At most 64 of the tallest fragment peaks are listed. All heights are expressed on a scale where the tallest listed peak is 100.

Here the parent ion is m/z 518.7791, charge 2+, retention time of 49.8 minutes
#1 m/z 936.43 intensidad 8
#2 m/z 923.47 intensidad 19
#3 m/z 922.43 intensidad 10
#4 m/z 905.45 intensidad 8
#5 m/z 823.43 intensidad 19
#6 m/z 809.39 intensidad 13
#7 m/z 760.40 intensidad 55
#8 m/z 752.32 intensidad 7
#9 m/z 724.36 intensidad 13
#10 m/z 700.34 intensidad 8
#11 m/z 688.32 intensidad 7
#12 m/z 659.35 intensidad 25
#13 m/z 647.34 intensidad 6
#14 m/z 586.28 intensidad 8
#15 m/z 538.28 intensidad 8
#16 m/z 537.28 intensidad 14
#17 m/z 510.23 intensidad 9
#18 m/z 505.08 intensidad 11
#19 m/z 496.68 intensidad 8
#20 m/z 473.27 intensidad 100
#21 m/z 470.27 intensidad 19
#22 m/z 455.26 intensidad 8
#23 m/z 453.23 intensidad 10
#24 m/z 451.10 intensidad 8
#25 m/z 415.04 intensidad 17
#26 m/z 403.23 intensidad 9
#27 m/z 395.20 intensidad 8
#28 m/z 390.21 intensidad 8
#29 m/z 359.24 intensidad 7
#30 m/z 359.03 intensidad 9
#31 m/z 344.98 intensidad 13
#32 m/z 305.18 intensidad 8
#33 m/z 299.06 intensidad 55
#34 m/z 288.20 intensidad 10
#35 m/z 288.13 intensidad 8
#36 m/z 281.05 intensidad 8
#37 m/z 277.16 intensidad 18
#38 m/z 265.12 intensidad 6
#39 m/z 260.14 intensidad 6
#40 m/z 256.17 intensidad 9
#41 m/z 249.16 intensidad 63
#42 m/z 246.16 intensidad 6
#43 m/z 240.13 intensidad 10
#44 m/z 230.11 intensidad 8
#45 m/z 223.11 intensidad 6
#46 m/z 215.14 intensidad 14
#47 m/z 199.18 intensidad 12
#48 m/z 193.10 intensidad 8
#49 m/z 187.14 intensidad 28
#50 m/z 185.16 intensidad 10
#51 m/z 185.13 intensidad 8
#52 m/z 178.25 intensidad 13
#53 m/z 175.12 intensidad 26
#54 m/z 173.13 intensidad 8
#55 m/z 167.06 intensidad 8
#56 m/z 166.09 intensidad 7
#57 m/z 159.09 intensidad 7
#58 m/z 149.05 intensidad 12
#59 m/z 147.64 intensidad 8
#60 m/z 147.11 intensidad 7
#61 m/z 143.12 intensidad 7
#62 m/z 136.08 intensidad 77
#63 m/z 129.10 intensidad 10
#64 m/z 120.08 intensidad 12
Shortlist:
1. LYTWPAASK, probability 99%
Formula: C50H73N11O13
Share of listed intensity explained: 47%
Bonds covered: 6 of 8
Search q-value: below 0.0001
Assigned peaks:
147.11,y1
305.18,y3
473.27,y5
659.35,y6
760.40,y7
923.47,y8
277.16,b2
129.10,y1-H2O
455.26,y5-H2O
905.45,y8-H2O
453.23,y8-H2O++
249.16,a2
230.11,internal AAS
240.13,internal PAA
260.14,internal TW-CO
265.12,internal YT
288.13,internal TW
136.08,imm(Y)
159.09,imm(W)

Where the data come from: Derived from Moorella thermoacetica ATCC 39073. Conditions of this sample: strain: ATCC 39073. Protease used: trypsin. Instrument: Orbitrap Fusion Lumos; fragmentation: HCD.